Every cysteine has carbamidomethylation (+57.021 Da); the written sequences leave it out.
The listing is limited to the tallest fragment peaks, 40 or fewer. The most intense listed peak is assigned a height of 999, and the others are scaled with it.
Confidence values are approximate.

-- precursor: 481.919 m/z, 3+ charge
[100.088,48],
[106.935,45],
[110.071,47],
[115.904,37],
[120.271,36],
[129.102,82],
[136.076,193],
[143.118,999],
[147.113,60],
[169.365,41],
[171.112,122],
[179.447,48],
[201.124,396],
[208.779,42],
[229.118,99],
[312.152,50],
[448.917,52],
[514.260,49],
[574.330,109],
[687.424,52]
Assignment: GLDLENDIGDRVK, 0.90
Molecular formula: C60H102N18O23
Theoretical neutral mass: 1442.7365 Da
Share of listed intensity explained: 75%
Cleavages seen: 4 of 12
Residues whose order the peaks leave open: G1-L2, D3-D7, G9-V12
Labelled peaks:
129.10 y1-H2O
143.12 a2
147.11 y1
171.11 b2
201.12 LD-CO internal
229.12 LD internal
514.26 y9-H2O++
574.33 y5
687.42 y6

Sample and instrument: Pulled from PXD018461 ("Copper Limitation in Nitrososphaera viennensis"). The sample derives from Nitrososphaera viennensis EN76. The sample: strain: EN76; material: cells; treatment: copper limitation (TETA chelator); time: 13 days; extract: TRIzol protein extract. The protease used was trypsin. The spectra were recorded on Q Exactive Plus. These are deconvoluted peaks, so an ion of higher charge, the precursor included, can appear at its 1+ m/z.